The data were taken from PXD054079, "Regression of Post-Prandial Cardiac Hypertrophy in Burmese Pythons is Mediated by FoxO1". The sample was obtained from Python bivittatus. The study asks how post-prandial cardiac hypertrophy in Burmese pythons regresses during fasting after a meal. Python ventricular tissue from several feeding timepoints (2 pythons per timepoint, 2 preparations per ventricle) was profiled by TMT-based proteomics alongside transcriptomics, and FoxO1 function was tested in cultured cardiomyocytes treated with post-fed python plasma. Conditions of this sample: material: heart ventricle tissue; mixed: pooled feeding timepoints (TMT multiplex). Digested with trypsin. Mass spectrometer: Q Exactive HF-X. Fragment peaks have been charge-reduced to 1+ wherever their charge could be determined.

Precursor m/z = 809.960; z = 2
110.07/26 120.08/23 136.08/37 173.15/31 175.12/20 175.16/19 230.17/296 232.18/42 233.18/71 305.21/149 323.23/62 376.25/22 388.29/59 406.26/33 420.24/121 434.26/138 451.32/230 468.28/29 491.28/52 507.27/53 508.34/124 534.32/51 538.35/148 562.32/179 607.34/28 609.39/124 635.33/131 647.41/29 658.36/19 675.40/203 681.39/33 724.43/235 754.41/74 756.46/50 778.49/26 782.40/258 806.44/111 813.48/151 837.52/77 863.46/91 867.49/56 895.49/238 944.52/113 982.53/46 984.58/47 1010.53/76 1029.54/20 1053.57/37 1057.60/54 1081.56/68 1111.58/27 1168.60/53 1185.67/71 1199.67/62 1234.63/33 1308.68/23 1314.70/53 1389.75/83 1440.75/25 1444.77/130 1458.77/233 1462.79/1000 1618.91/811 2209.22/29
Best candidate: [TMTpro]-EGALMGFTGK[TMTpro] (prob. 99%)
Elemental formula: C60[13C]14H121N13[15N]4O20S; Explained intensity: 42%; Cleavages seen: 9 of 9; Organism: Python bivittatus; Observed mass: 1617.905 Da
Annotated peaks: 451.32: y1, 508.34: y2, 609.39: y3, 756.46: y4, 813.48: y5, 944.52: y6, 1057.60: y7, 1185.67: y9, 434.26: b1, 491.28: b2, 562.32: b3, 675.40: b4, 806.44: b5, 863.46: b6, 1010.53: b7, 1111.58: b8, 1168.60: b9, 406.26: a1, 534.32: a3, 647.41: a4, 982.53: a7, 1618.91: parent, 120.08: imm F, 305.21: tag ion